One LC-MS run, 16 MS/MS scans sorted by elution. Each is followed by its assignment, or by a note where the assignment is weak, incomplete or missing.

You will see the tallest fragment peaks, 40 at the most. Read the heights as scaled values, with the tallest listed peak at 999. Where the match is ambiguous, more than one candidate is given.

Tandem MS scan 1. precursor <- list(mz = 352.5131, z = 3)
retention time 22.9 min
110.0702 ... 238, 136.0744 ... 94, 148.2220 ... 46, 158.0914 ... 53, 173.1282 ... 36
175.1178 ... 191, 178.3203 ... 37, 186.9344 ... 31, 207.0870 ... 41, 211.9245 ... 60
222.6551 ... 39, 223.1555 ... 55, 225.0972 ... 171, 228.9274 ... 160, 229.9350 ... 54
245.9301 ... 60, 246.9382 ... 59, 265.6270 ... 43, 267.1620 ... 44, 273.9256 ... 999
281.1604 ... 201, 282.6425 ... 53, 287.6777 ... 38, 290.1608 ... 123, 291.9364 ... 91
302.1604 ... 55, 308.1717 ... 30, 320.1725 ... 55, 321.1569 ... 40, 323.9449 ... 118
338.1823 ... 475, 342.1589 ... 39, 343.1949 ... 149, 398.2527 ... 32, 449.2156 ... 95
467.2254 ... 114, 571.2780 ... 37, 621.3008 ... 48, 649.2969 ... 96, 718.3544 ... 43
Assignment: HSIPT(-h2o)AEYR
Chance of being right: 75%
Next best: HS(-h2o)IPTAEYR, 5%
The doubt is over which residue is modified.
Peak annotations under the best match: immonium H 110.0702, immonium Y 136.0744, y1-NH3 158.0914, y1 175.1178, b2-H2O 207.0870, b2 225.0972, b3-H2O 320.1725, y2-NH3 321.1569, b3 338.1823, y3-H2O 449.2156, y3 467.2254, y5 621.3008, b7 718.3544

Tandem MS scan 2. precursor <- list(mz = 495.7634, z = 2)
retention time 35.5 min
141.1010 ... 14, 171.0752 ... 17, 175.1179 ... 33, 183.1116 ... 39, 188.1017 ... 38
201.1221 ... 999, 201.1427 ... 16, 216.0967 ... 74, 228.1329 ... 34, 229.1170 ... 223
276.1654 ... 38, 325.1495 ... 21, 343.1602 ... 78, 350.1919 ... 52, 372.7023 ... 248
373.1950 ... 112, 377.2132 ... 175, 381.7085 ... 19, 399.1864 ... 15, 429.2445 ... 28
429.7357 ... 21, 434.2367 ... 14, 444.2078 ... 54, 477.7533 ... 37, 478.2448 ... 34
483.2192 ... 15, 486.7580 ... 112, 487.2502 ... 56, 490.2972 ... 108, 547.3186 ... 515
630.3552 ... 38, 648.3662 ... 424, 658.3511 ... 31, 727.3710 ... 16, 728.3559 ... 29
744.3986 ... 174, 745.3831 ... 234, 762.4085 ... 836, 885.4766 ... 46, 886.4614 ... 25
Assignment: DLNTGLTTR
Chance of being right: 99%
Next best: none
Peak annotations: y1 175.1179, internal NT-CO 188.1017, a2 201.1221, internal NT 216.0967, internal LN 228.1329, b2 229.1170, y2 276.1654, b3-H2O 325.1495, b3 343.1602, y7-H2O^2 372.7023, y7-NH3^2 373.1950, y3 377.2132, y7^2 381.7085, y8-H2O^2 429.2445, y8-NH3^2 429.7357, b4 444.2078, b5-H2O 483.2192, precursor-H2O^2 486.7580, precursor-NH3^2 487.2502, y4 490.2972, y5 547.3186, y6-H2O 630.3552, y6 648.3662, y7-H2O 744.3986, y7-NH3 745.3831, y7 762.4085

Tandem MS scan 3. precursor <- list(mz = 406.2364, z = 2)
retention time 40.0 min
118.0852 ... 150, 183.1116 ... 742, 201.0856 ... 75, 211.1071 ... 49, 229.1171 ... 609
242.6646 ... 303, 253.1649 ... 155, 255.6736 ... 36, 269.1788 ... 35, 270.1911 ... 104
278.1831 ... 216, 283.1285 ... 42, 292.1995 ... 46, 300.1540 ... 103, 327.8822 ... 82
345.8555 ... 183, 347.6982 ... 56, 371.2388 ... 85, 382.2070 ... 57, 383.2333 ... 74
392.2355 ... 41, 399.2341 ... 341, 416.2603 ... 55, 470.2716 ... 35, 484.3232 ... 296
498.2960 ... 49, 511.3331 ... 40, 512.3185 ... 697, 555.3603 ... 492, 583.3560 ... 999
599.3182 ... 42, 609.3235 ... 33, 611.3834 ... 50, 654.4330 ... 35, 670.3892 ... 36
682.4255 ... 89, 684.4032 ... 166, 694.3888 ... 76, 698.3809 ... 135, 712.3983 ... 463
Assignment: LRELAE(-h2o)V
Chance of being right: 65%
Next best: IREIAE(-h2o)V, 20%
These differ only by I and L, which have the same mass.
Peak annotations under the best match: y1 118.0852, y2-H2O 211.1071, y2 229.1171, b2-NH3 253.1649, b2 270.1911, y3 300.1540, b6^2 347.6982, a3 371.2388, b3-NH3 382.2070, b3 399.2341, internal RELA 470.2716, a4 484.3232, b4 512.3185, a5 555.3603, b5 583.3560, b6 694.3888, y6 698.3809

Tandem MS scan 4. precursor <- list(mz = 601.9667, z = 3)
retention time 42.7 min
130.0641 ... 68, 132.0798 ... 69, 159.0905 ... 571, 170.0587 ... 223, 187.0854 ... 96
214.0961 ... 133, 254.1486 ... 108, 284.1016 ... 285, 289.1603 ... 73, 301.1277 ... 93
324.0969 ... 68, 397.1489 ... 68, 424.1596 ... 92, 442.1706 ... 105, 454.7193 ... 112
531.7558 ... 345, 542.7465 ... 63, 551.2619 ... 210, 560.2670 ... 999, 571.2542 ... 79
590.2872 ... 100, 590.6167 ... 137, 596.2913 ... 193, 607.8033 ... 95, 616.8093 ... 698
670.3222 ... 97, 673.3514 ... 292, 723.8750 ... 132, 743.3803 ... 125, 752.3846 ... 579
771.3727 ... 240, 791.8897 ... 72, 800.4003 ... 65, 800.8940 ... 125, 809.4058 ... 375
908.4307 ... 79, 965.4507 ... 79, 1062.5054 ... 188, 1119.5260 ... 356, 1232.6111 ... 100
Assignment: WNGTIIGPGHTVH(ox)ENR
Chance of being right: 75%
Next best: none
Peak annotations: immonium W 159.0905, b2-NH3 284.1016, y2 289.1603, b2 301.1277, internal H(ox)EN 397.1489, b4-NH3 442.1706, y7^2 454.7193, y9^2 531.7558, y10-H2O^2 551.2619, y10^2 560.2670, y4 571.2542, precursor-NH3^3 596.2913, y11-H2O^2 607.8033, y11^2 616.8093, y5 670.3222, y12^2 673.3514, y13^2 723.8750, y14-H2O^2 743.3803, y14^2 752.3846, y6 771.3727, y15-H2O^2 800.4003, y15-NH3^2 800.8940, y15^2 809.4058, y7 908.4307, y8 965.4507, y9 1062.5054, y10 1119.5260, y11 1232.6111

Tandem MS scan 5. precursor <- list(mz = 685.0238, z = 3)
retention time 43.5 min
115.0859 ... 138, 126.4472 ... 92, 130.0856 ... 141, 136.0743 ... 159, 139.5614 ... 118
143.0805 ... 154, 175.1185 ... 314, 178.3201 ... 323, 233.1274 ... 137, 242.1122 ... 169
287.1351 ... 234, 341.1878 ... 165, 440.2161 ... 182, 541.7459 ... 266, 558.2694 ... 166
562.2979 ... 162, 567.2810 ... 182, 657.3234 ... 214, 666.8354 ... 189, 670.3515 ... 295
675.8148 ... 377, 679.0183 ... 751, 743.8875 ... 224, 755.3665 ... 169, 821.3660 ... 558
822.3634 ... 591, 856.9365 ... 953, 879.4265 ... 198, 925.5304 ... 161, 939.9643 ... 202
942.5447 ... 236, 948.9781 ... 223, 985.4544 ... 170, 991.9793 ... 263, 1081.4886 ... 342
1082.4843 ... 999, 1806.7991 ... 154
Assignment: PSRPESPGAMTPSINSLRR
Chance of being right: 90%
Next best: none
Peak annotations: y1 175.1185, internal SPG 242.1122, b3 341.1878, b9^2 440.2161, b5 567.2810, precursor-H2O^3 679.0183, y14^2 743.8875, y16^2 856.9365, b9 879.4265, y8-NH3 925.5304, b18^2 939.9643, y8 942.5447

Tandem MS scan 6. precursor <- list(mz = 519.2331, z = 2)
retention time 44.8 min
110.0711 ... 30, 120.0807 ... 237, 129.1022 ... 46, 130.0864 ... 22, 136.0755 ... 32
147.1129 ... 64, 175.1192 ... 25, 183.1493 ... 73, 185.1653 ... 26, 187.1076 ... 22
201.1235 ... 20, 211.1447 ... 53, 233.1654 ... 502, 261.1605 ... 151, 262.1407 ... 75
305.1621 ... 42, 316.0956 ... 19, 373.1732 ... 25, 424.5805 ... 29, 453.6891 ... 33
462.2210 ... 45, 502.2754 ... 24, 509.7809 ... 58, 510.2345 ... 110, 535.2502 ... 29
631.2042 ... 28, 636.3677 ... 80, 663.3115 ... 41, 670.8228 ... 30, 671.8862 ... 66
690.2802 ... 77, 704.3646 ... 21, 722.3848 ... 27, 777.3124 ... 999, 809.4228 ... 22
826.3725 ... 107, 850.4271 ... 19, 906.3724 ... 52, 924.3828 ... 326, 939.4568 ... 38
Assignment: LFSC(nem)AEDK
Chance of being right: 99%
Next best: none
Peak annotations: immonium F 120.0807, y1-H2O 129.1022, y1-NH3 130.0864, y1 147.1129, a2 233.1654, b2 261.1605, y2 262.1407, internal SC(nem) 316.0956, y3-H2O 373.1732, y7-H2O^2 453.6891, y4 462.2210, precursor-H2O^2 510.2345, y5 690.2802, y6 777.3124, y7-H2O 906.3724, y7 924.3828

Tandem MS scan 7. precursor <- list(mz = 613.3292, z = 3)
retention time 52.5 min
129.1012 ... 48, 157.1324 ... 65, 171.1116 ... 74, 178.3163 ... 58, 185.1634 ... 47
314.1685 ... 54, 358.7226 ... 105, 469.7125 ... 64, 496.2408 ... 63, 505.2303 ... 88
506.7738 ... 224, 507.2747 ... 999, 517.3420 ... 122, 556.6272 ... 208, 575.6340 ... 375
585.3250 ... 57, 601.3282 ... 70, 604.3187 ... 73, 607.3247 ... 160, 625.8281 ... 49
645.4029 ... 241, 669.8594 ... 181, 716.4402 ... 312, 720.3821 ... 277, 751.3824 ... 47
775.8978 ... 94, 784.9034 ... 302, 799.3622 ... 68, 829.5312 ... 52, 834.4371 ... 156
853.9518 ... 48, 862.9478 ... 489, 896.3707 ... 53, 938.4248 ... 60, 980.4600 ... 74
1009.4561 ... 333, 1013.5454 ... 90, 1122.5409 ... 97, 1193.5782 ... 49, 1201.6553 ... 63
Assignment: IGVETHDADALAQTLRK
Chance of being right: 99%
Next best: none
Peak annotations: y1-H2O 129.1012, b2 171.1116, y6^2 358.7226, b9^2 469.7125, b10^2 505.2303, y4 517.3420, y15^3 556.6272, y16^3 575.6340, y11^2 601.3282, precursor-H2O^3 607.3247, y5 645.4029, y12^2 669.8594, y6 716.4402, y13^2 720.3821, y14-H2O^2 775.8978, y14^2 784.9034, y7 829.5312, y15^2 834.4371, y16^2 862.9478, b9 938.4248, b10 1009.4561, b11 1122.5409, b12 1193.5782, y11 1201.6553

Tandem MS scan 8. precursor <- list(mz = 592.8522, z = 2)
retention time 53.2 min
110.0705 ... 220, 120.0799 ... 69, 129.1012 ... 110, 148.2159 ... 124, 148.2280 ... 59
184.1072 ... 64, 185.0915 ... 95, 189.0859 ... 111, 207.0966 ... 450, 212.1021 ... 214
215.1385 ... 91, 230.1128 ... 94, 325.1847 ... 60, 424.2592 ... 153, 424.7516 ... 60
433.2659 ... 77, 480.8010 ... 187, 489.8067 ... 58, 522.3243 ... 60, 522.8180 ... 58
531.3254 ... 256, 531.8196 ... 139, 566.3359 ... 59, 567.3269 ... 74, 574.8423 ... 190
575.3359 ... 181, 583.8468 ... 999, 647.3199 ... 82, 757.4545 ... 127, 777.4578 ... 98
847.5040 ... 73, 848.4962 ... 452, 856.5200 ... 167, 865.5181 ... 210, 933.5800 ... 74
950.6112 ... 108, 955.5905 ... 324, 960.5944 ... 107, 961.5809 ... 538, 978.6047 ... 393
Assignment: QTVVRPLALTS
Chance of being right: 99%
Next best: none
Peak annotations: y2-H2O 189.0859, y2 207.0966, b2-H2O 212.1021, internal LT 215.1385, b2 230.1128, b8-H2O^2 424.2592, b8-NH3^2 424.7516, b8^2 433.2659, b9-H2O^2 480.8010, b9^2 489.8067, b10-H2O^2 531.3254, b10-NH3^2 531.8196, b5-H2O 566.3359, b5-NH3 567.3269, precursor-H2O^2 583.8468, y7 757.4545, b7-NH3 777.4578, b8-H2O 847.5040, b8-NH3 848.4962, y8 856.5200, b8 865.5181, a9 950.6112, y9 955.5905, b9-H2O 960.5944, b9-NH3 961.5809, b9 978.6047

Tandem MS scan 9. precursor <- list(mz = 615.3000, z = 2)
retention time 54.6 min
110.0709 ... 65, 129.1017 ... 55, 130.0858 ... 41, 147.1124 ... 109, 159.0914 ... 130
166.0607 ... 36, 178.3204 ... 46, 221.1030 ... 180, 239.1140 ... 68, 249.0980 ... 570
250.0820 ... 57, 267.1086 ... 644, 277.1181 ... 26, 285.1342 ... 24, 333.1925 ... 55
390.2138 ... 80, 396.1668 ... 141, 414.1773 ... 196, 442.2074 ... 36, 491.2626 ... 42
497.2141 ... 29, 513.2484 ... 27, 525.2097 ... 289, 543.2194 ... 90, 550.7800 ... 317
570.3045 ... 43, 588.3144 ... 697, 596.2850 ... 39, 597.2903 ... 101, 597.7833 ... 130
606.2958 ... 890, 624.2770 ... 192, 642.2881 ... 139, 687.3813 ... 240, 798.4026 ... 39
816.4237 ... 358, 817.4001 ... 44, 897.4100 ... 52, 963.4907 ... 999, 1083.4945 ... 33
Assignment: EHFEVPTGWK
Chance of being right: 99%
Next best: none
Peak annotations: immonium H 110.0709, y1-H2O 129.1017, y1-NH3 130.0858, y1 147.1124, immonium W 159.0914, a2 239.1140, b2-H2O 249.0980, b2 267.1086, internal FE 277.1181, internal HF 285.1342, y2 333.1925, y3 390.2138, b3-H2O 396.1668, b3 414.1773, internal PTGW 442.2074, y4 491.2626, internal HFEV 513.2484, b4-H2O 525.2097, b4 543.2194, y9^2 550.7800, y5-H2O 570.3045, y5 588.3144, precursor-H2O^2 606.2958, b5-H2O 624.2770, b5 642.2881, y6 687.3813, y7 816.4237, b8 897.4100, y8 963.4907, b9 1083.4945

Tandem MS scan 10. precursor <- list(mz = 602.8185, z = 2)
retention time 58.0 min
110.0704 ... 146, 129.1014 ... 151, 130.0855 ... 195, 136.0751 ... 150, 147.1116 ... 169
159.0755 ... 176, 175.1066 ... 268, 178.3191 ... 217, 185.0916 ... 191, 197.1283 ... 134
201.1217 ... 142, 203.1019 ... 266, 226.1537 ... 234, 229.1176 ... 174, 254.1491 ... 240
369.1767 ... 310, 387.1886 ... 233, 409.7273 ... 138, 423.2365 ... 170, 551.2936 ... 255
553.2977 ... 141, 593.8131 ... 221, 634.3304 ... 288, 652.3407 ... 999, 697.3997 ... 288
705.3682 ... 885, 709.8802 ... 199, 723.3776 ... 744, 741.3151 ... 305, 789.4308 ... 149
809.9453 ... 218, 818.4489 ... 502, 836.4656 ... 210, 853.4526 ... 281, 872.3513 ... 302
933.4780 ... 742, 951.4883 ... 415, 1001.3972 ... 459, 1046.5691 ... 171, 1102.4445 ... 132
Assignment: GTLD(-h2o)LATQTFR
Chance of being right: 40%
Next best: GTLDLAT(-h2o)QTFR, 35%
The doubt is over which residue is modified.
Peak annotations under the best match: b2 159.0755, b3-H2O 254.1491, b4 369.1767, y7-H2O^2 409.7273, y3 423.2365, y4 551.2936, b6 553.2977, precursor-H2O^2 593.8131, y5-H2O 634.3304, y5 652.3407, y6-H2O 705.3682, y6 723.3776, y7-H2O 818.4489, y7 836.4656, y8 933.4780, y9 1046.5691

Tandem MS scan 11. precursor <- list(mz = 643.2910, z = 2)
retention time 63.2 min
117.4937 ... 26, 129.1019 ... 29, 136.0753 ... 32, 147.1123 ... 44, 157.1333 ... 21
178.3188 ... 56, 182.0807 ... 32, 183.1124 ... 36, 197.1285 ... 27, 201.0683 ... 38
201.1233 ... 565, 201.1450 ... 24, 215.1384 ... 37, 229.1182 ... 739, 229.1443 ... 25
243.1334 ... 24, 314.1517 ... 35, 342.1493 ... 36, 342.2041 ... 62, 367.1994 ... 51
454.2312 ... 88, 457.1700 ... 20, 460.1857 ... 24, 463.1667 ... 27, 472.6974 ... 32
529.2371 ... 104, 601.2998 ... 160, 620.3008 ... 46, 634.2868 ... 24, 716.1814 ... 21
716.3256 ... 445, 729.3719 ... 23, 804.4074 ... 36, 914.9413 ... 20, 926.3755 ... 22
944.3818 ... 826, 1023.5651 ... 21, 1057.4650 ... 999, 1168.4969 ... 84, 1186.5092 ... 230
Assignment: VEIC(nem)N(deam)FSGYK
Chance of being right: 99%
Next best: none
Peak annotations: y1-H2O 129.1019, immonium Y 136.0753, y1 147.1123, a2 201.1233, internal EI-CO 215.1384, b2 229.1182, internal EI 243.1334, internal IC(nem)-CO 314.1517, internal IC(nem) 342.1493, b3 342.2041, y3 367.1994, y4 454.2312, y7^2 472.6974, y8^2 529.2371, y5 601.2998, precursor-H2O^2 634.2868, y6 716.3256, y7-H2O 926.3755, y7 944.3818, y8 1057.4650, y9-H2O 1168.4969, y9 1186.5092

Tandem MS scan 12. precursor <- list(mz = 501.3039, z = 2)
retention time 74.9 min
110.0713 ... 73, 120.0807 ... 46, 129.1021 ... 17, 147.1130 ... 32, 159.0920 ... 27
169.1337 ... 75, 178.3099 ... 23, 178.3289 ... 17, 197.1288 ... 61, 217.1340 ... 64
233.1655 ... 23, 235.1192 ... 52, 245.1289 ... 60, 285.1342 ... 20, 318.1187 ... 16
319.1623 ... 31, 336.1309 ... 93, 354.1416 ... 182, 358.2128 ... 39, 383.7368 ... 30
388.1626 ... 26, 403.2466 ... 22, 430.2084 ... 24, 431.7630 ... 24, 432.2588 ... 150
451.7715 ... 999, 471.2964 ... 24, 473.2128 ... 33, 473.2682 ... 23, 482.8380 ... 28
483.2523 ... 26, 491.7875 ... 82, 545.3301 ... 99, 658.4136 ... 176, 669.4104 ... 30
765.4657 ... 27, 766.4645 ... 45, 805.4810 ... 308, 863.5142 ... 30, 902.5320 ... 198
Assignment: VPFLILGN(deam)K
Chance of being right: 95%
Next best: none
Peak annotations: immonium F 120.0807, y1-H2O 129.1021, y1 147.1130, a2 169.1337, b2 197.1288, internal PF-CO 217.1340, internal PF 245.1289, y3 319.1623, internal PFL 358.2128, y7^2 403.2466, y8^2 451.7715, internal PFLI 471.2964, y5 545.3301, y6 658.4136, y7 805.4810, y8 902.5320

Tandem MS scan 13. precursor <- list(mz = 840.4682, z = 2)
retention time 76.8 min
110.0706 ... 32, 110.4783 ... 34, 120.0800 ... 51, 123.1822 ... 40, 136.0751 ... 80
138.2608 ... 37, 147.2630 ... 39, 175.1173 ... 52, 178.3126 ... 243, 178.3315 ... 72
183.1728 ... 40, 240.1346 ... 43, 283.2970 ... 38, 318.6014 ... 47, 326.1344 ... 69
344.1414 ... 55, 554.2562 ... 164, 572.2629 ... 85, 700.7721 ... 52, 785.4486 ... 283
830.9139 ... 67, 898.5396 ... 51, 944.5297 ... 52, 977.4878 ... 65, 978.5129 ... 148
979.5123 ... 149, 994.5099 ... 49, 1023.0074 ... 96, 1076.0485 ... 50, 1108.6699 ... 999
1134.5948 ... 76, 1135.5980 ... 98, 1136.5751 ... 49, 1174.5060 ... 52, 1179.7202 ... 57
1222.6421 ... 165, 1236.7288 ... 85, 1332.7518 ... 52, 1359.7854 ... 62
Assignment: GTVADGAPIIPISAQ(deam)LR
Chance of being right: 80%
Next best: none
Peak annotations: y1 175.1173, b3-H2O 240.1346, b7-H2O 554.2562, b7 572.2629, y7 785.4486, y8 898.5396, y10 1108.6699, y11 1179.7202, y12 1236.7288

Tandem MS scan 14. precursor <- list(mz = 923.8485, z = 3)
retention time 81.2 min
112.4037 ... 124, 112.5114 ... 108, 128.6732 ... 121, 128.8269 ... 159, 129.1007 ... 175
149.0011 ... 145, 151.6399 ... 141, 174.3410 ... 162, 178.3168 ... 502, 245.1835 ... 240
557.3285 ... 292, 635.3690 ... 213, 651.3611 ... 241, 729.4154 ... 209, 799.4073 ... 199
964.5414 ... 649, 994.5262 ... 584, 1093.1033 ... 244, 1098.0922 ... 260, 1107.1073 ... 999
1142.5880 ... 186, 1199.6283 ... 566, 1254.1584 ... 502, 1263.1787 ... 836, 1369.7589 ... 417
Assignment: KPLSPAPAMTPPLVGLGGSRPSTPGGTLL
Chance of being right: 90%
Next best: none
Peak annotations: y2 245.1835, y6 557.3285, b13^2 651.3611, b15^2 729.4154, b20^2 964.5414, b10 994.5262, b23-H2O^2 1098.0922, b23^2 1107.1073, y13 1199.6283, b27-H2O^2 1254.1584, b27^2 1263.1787, y15 1369.7589

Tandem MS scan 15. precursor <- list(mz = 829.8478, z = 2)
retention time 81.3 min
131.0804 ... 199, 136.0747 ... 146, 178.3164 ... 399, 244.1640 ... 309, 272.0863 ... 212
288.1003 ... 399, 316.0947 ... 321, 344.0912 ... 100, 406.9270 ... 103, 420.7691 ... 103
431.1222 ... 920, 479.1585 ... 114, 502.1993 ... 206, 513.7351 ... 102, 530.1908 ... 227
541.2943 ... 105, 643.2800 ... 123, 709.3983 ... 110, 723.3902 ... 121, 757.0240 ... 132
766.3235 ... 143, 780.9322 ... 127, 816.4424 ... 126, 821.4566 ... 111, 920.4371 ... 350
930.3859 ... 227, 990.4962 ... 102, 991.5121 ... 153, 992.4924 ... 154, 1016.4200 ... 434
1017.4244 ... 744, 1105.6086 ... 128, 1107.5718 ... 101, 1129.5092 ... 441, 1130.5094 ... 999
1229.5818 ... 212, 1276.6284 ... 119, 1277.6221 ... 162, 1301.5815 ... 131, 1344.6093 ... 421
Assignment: SC(nem)DVLSYC(nem)MYPK
Chance of being right: 99%
Next best: none
Peak annotations: immonium Y 136.0747, y2 244.1640, a2 288.1003, b2 316.0947, b3 431.1222, internal SYC(nem) 479.1585, a4 502.1993, b4 530.1908, b5 643.2800, y5 766.3235, y7 1016.4200, y8 1129.5092

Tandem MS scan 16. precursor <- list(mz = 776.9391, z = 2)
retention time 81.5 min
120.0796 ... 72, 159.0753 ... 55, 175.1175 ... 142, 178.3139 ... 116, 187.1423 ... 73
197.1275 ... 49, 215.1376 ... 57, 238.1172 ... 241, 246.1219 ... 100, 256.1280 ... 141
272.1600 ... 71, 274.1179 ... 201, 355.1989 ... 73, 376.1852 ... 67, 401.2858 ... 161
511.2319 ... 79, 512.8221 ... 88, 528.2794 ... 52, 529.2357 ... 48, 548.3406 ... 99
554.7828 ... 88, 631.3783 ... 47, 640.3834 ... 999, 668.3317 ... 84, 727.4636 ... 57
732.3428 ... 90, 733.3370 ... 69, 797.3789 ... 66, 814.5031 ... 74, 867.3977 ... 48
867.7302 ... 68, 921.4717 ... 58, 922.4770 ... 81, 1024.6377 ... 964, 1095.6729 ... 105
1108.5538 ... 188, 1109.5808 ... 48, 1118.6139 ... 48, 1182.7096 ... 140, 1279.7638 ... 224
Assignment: SWPSAPLSSPIIGLK
Chance of being right: 90%
Next best: none
Peak annotations: internal SA 159.0753, internal PSA-H2O 238.1172, a2 246.1219, internal PSA 256.1280, b2 274.1179, b5-H2O 511.2319, y10^2 512.8221, b5 529.2357, y11^2 548.3406, y13-H2O^2 631.3783, y13^2 640.3834, y7 727.4636, y8 814.5031, y10 1024.6377, y11 1095.6729, y12 1182.7096, y13 1279.7638

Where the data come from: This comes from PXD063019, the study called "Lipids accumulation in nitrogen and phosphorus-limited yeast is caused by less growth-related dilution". The study covers Yarrowia lipolytica and Rhodotorula toruloides. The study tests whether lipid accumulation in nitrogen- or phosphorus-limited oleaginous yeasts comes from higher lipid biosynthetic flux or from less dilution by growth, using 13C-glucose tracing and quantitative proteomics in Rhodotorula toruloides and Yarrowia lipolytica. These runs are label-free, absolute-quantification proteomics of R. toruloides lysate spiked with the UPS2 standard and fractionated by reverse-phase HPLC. Conditions of this sample: strain: IFO0880; material: cells; method: label-free data-dependent acquisition, Orbitrap Fusion Lumos. Proteins were subjected to digestion with trypsin. The spectra were recorded with HCD fragmentation.